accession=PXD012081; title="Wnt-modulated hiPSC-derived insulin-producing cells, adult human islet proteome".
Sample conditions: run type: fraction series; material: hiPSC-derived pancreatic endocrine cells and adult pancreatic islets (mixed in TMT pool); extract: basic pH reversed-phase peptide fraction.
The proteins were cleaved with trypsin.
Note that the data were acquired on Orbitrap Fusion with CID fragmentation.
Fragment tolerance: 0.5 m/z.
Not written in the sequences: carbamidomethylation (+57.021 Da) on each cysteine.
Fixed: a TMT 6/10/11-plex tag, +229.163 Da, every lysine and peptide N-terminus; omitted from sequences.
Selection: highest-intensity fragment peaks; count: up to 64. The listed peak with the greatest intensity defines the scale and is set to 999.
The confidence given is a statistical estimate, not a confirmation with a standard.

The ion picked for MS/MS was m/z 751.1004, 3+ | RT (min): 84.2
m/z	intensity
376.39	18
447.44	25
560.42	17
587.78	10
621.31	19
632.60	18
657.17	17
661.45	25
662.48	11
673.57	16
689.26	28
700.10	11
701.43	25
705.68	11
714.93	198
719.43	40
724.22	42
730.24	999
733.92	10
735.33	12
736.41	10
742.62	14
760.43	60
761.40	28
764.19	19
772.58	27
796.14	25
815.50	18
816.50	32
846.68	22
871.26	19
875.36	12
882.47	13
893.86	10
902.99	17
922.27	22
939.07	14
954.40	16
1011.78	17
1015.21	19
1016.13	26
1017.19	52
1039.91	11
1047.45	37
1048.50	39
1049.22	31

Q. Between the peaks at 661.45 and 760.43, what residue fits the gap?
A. The match is valine (V): gap 98.98, residue mass 99.07.

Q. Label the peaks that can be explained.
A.
- 714.93: y9-H2O^2
- 760.43: y5
- 724.22: y9^2
- 761.40: y5 iso1
- 772.58: y10^2
- 796.14: b10^2
- 447.44: y2
- 661.45: y4
- 846.68: b11^2
- 662.48: y4 iso1

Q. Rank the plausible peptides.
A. DM[Oxidation]ESPTKLDVTLAK
P(correct): 0.99
Alternatives: nothing close

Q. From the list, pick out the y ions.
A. y2, y4, y5, y9 and y10.

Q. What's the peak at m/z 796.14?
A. mz=796.14; ion=b10^2; description=the first 10 residues (DMESPTKLDV), charge 2+